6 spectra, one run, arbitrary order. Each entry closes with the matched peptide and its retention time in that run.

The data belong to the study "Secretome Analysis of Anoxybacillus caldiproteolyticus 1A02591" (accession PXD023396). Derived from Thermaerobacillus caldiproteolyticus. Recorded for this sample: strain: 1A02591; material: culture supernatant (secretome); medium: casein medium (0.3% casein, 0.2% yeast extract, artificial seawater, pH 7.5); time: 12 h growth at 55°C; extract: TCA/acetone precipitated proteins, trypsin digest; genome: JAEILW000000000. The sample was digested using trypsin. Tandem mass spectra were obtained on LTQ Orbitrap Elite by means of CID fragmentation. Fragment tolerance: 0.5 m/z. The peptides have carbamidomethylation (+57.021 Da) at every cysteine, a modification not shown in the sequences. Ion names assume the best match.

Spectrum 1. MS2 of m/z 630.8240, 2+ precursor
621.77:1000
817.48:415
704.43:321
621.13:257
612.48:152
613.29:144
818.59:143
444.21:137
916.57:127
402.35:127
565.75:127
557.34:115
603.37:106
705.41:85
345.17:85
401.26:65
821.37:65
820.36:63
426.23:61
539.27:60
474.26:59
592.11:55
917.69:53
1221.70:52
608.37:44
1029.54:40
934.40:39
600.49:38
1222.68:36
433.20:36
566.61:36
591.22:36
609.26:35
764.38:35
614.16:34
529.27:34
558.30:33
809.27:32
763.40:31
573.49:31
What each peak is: 474.26 = y4+, 603.37 = y5+, 704.43 = y6+, 817.48 = y7+, 916.57 = y8+, 444.21 = b5+, 557.34 = b6+, 1029.54 = b10+, 426.23 = b5-H2O+, 539.27 = b6-H2O+, 529.27 = a6+, 345.17 = b4+ or y3+, 621.77 = precursor-H2O++, 558.30 = b6+ isotope, 705.41 = y6+ isotope, 818.59 = y7+ isotope, 917.69 = y8+ isotope
Top candidate: TGGEVITEELGR 99%
RT (min): 61.6

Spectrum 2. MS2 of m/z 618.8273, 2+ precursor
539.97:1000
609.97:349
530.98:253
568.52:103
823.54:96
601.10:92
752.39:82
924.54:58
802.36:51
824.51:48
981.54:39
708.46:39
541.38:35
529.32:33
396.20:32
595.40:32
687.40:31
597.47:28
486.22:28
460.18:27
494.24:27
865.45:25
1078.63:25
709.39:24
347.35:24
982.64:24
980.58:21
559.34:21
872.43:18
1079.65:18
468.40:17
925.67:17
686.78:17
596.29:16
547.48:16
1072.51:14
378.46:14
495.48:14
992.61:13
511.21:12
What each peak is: 347.35 = y3+, 494.24 = y4+, 595.40 = y5+, 708.46 = y6+, 823.54 = y7+, 924.54 = y8+, 981.54 = y9+, 1078.63 = y10+, 539.97 = y10++, 568.52 = y11++, 529.32 = b6+, 530.98 = y10-H2O++, 559.34 = y11-H2O++, 396.20 = b5-H2O+, 872.43 = b9-H2O+, 609.97 = precursor-H2O++, 596.29 = y5+ isotope, 824.51 = y7+ isotope, 925.67 = y8+ isotope, 982.64 = y9+ isotope, 1079.65 = y10+ isotope
Top candidate: TGPGTDLTFSIK 99%
RT (min): 78.8

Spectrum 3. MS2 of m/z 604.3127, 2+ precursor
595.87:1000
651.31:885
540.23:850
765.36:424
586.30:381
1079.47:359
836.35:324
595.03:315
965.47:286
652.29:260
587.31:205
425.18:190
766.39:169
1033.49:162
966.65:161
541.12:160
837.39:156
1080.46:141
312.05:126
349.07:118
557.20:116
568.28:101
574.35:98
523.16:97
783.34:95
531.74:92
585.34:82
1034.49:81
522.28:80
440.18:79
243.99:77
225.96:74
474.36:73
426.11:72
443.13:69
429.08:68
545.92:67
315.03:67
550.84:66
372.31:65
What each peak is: 312.05 = y2+, 651.31 = y5+, 765.36 = y6+, 836.35 = y7+, 965.47 = y8+, 1079.47 = y9+, 372.31 = b3+, 443.13 = b4+, 557.20 = b5+, 783.34 = b7+, 1033.49 = b9+, 474.36 = y8-H2O++, 225.96 = b2-NH3+, 425.18 = y3+ or b4-H2O+, 540.23 = y9++ or b5-NH3+, 595.03 = precursor-H2O++, 652.29 = y5+ isotope, 766.39 = y6+ isotope, 837.39 = y7+ isotope, 966.65 = y8+ isotope, 1034.49 = b9+ isotope, 1080.46 = y9+ isotope
Top candidate: KNEANPEIHR 99%
RT (min): 17.3

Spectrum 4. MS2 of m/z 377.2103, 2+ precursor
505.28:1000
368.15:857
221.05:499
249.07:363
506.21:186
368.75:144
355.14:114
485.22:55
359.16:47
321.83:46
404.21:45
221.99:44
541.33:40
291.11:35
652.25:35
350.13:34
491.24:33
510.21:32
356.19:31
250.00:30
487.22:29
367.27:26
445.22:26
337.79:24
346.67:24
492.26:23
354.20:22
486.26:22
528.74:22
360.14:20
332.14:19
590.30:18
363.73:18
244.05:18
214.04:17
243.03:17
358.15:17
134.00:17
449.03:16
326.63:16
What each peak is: 291.11 = y3+, 404.21 = y4+, 505.28 = y5+, 652.25 = y6+, 249.07 = b2+, 350.13 = b3+, 487.22 = y5-H2O+, 332.14 = b3-H2O+, 445.22 = b4-H2O+, 221.05 = a2+, 368.15 = precursor-H2O++, 506.21 = y5+ isotope
Top candidate: TFTIGSK 95%
RT (min): 41.3

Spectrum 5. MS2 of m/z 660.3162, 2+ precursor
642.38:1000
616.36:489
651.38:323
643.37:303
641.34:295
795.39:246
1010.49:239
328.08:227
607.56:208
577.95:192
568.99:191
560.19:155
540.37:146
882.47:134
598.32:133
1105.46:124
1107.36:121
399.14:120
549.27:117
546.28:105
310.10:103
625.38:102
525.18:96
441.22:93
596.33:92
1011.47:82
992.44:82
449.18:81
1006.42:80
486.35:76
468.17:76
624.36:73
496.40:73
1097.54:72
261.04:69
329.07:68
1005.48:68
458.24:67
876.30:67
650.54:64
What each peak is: 310.10 = y3+, 525.18 = y5+, 596.33 = y6+, 468.17 = y9++, 1107.36 = y11+, 795.39 = b8+, 882.47 = b9+, 1010.49 = b10+, 1097.54 = b11+, 549.27 = b11++, 577.95 = b12++, 992.44 = b10-H2O+, 651.38 = precursor-H2O++, 1011.47 = b10+ isotope
Top candidate: IVATHSDASQSGF 99%
RT (min): 39.8

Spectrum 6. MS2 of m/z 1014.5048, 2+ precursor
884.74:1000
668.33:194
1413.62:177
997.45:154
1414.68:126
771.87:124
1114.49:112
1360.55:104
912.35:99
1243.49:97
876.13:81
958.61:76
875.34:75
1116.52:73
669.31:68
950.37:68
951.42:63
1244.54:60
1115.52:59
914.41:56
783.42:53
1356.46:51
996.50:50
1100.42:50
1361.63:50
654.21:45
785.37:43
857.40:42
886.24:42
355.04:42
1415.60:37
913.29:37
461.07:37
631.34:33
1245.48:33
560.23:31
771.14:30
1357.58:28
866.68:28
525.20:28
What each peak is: 668.33 = y6+, 783.42 = y7+, 912.35 = y8+, 1114.49 = y10+, 1243.49 = y11+, 1356.46 = y12+, 1413.62 = y13+, 771.87 = y14++, 884.74 = y16++, 785.37 = b7+, 914.41 = b8+, 1116.52 = b10+, 1360.55 = b12+, 875.34 = y16-H2O++, 654.21 = b6-H2O+, 669.31 = y6+ isotope, 913.29 = y8+ isotope, 1115.52 = y10+ isotope, 1244.54 = y11+ isotope, 1357.58 = y12+ isotope, 1361.63 = b12+ isotope, 1414.68 = y13+ isotope
Top candidate: LFPEKGLESDEDGSHVIR 99%
RT (min): 56.8